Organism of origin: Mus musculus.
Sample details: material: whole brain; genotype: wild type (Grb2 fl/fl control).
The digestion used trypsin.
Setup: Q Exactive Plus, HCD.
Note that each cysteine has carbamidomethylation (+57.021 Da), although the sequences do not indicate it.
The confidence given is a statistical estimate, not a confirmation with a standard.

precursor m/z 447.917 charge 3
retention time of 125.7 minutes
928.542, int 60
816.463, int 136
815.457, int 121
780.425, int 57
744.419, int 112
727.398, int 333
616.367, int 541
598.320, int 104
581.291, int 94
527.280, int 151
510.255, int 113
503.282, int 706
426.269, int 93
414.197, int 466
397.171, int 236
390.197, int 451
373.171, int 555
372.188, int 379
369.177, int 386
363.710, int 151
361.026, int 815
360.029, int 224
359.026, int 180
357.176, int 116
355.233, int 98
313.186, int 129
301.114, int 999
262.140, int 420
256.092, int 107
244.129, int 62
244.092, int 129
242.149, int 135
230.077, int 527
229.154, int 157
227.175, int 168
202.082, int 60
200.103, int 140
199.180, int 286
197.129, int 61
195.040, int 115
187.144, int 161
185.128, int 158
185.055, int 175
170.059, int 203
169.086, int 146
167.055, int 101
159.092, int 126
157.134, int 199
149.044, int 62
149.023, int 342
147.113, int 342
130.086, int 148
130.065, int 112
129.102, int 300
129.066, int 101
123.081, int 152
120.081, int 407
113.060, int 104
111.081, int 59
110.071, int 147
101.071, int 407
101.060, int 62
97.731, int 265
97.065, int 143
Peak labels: y1 at 147.113 | y2 at 262.140 | y3 at 390.197 | y4 at 503.282 | y5 at 616.367 | y6 at 744.419 | y7 at 815.457 | y8 at 928.542 | b2 at 230.077 | b3 at 301.114 | b4 at 414.197 | b5 at 527.280 | b6 at 598.320 | y1-H2O at 129.102 | y1-NH3 at 130.086 | y2-H2O at 244.129 | y3-H2O at 372.188 | y3-NH3 at 373.171 | y6-NH3 at 727.398 | y6-H2O++ at 363.710 | b4-NH3 at 397.171 | b5-NH3 at 510.255 | b6-NH3 at 581.291 | a2 at 202.082 | int AL-CO at 157.134 | int AL at 185.128 | int LL-CO at 199.180 | int AQ at 200.103 | int LL at 227.175 | int QL at 242.149 | int QD at 244.092 | int LAQ at 313.186 | int QLI at 355.233 | int IQD at 357.176 | int LLAQ at 426.269 | imm. Q at 101.071
Peptide candidates:
  DNALLAQLIQDK	99%
Monoisotopic mass: 1340.7300 Da
Share of listed intensity explained: 65%
Bonds covered: 10 of 11
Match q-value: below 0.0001
Protein match: Syntaxin-binding protein 1 (Stxbp1, O08599)
Taxon: Mus musculus
Neutral mass: 1340.729 Da
Residues whose order the peaks leave open: D1-N2